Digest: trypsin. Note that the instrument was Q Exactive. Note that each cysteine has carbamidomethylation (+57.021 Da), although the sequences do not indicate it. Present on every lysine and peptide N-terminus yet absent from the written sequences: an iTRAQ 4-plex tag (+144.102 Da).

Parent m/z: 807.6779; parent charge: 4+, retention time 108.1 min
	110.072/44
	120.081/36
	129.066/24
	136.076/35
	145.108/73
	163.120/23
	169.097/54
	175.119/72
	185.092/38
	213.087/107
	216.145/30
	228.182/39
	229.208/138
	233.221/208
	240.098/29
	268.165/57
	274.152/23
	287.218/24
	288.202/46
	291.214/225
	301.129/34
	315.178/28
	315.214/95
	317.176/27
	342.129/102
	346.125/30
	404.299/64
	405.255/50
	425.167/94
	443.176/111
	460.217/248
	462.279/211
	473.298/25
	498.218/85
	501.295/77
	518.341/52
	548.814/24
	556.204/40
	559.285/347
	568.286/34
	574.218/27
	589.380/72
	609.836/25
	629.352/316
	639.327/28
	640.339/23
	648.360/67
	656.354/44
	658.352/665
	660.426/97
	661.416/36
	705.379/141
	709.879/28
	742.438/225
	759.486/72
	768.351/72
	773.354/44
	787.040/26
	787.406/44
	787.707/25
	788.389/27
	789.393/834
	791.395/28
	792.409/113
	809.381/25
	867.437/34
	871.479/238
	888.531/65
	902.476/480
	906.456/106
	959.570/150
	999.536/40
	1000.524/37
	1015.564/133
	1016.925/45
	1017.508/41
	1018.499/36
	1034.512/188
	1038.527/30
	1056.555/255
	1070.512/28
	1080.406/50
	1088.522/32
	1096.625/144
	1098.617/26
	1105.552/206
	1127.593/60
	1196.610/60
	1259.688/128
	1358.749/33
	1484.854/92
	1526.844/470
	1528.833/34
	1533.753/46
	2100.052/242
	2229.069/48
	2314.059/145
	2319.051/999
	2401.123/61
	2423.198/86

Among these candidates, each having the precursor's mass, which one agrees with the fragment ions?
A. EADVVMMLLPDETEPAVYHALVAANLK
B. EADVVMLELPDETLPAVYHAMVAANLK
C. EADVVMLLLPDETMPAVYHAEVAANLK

C, EADVVMLLLPDETMPAVYHAEVAANLK. Count of matched b and y ions: 11 for A, 14 for B and 20 for C.

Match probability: 99%
Fragment ions:
| m/z | ion |
|---|---|
| 110.072 | imm H |
| 136.076 | imm Y |
| 145.108 | cleaved tag |
| 169.097 | internal-PA |
| 185.092 | internal-PD-CO |
| 213.087 | internal-PD |
| 268.165 | internal-PAV |
| 274.152 | b1+ |
| 291.214 | y1+ |
| 301.129 | internal-YH |
| 342.129 | internal-PDE |
| 346.125 | internal-DET |
| 404.299 | y2+ |
| 443.176 | internal-PDET |
| 460.217 | b3+ |
| 518.341 | y3+ |
| 548.814 | y9++ |
| 559.285 | b4+ |
| 568.286 | internal-PAVYH |
| 574.218 | internal-PDETM |
| 589.380 | y4+ |
| 639.327 | internal-PAVYHA |
| 640.339 | b5-H2O+ |
| 658.352 | b5+ |
| 759.486 | y6+ |
| 789.393 | b6+ |
| 888.531 | y7+ |
| 902.476 | b7+ |
| 959.570 | y8+ |
| 1015.564 | b8+ |
| 1096.625 | y9+ |
| 1259.688 | y10+ |
| 1358.749 | y11+ |
| 1526.844 | y13+ |
| 2100.052 | y18+ |
Further peaks fit a co-eluting peptide: AVWQLEQGASVAGANSGWGNK/3 at m/z 806.75, with b2+ 315.214, y2+ 405.255, y3+ 462.279, b3+ 501.295, b4+ 629.352, y4+ 648.360, y5+ 705.379, b5+ 742.438, y6+ 792.409, b6+ 871.479, y7+ 906.456, b7+ 999.536, y9+ 1034.512, b8+ 1056.555, y10+ 1105.552, b9+ 1127.593